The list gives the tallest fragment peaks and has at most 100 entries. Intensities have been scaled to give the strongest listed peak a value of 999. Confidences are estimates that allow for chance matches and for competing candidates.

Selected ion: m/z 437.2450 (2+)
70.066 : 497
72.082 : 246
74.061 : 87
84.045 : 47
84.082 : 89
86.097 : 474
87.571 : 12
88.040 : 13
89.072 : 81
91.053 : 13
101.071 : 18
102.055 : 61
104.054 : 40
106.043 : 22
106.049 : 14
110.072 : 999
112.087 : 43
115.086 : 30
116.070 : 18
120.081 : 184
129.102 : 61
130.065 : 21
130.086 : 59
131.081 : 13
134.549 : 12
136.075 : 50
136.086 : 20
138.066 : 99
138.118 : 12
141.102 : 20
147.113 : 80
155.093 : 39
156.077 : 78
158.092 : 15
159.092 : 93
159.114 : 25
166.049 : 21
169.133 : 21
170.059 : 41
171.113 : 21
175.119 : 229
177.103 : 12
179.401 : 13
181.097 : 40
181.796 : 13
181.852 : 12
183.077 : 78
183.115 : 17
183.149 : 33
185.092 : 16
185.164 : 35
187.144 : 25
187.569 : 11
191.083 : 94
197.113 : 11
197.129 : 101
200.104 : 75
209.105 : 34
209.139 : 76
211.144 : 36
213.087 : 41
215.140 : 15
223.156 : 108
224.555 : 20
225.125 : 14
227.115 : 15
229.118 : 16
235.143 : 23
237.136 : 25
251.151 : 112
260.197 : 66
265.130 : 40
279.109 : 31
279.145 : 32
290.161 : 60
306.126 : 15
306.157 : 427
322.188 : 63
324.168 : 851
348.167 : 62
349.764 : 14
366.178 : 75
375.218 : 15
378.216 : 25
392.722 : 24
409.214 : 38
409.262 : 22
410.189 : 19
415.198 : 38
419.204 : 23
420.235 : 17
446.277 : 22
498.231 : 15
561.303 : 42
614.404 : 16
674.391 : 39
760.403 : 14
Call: AQLDWLK
Reliability: fairly high, 90%
Other possibilities: none
Mods: none
Chemical formula: C41H64N10O11
Calculated mass: 872.4756 Da
Share of listed intensity explained: 18%
Bond coverage: 5 of 6
Protein match: Phospholipase D (pld2, A0ABY3Z8A2)
Location: 345-351
Protein's organism: Streptomyces rimosus
Neutral mass: 872.475 Da
Order not fixed by the main ion series: A1-Q2
Labelled peaks:
| m/z | ion |
|---|---|
| 147.113 | y1 |
| 260.197 | y2 |
| 446.277 | y3 |
| 561.303 | y4 |
| 674.391 | y5 |
| 200.104 | b2 |
| 129.102 | y1-H2O |
| 130.086 | y1-NH3 |
| 392.722 | y6-H2O(2+) |
| 183.077 | b2-NH3 |
| 84.045 | imm Q-NH3 |
| 84.082 | imm K-NH3 |
| 86.097 | imm L/I |
| 88.040 | imm D |
| 101.071 | imm Q |
| 159.092 | imm W |

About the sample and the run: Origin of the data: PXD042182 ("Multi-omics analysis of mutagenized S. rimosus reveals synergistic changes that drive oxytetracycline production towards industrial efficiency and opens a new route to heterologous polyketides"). The material is from Streptomyces rimosus subsp. rimosus. Proteins were cut into peptides with trypsin. Analysis was carried out on Q Exactive HF. Peaks come from MaxQuant's processed lists, in which most multiply charged fragments are given as 1+.